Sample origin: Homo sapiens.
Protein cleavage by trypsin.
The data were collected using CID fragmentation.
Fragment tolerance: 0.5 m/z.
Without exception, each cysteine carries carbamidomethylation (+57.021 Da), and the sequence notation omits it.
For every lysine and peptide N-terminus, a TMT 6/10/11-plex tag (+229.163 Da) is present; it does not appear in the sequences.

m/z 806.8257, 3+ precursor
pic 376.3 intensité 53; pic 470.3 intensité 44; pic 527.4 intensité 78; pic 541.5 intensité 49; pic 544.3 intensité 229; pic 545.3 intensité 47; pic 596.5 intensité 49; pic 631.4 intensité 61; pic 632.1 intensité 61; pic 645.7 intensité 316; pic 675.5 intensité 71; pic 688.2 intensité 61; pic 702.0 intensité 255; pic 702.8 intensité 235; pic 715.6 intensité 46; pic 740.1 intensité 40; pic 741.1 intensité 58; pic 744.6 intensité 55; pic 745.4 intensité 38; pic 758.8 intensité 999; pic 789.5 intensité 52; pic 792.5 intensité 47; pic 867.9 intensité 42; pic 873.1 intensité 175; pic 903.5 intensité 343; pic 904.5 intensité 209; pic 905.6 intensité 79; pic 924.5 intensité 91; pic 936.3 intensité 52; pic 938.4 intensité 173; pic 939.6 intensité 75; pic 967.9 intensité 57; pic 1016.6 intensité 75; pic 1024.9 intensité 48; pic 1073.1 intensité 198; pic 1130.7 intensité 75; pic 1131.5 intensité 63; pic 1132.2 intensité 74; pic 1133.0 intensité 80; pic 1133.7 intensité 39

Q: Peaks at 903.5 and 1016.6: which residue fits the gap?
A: The difference is 113.1, which corresponds to leucine or isoleucine (L/I), residue mass 113.1.

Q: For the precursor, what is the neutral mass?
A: Multiplying (m/z − 1.00728) by 3 gives a neutral mass of 2417.455 Da.

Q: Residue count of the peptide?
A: 17 residues long.

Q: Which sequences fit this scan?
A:
1. GPTPKPPGVILPMMPAK, probability 0.99

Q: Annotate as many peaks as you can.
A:
376.3 y1
470.3 b5^2
527.4 y3-17
544.3 y3
545.3 y3 M+1
645.7 b9^2 or y14^3
675.5 y4
702.0 b10^2
758.8 b11^2
789.5 y5-17
903.5 y6
904.5 y6 M+1
938.4 b14^2
1016.6 y7
1133.7 b7

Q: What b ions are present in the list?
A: b5, b7, b10, b11 and b14.

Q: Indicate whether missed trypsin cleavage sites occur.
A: The peptide contains none.

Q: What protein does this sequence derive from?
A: SH3 and PX domain-containing protein 2B (SH3PXD2B, A1X283), residues 551 to 567.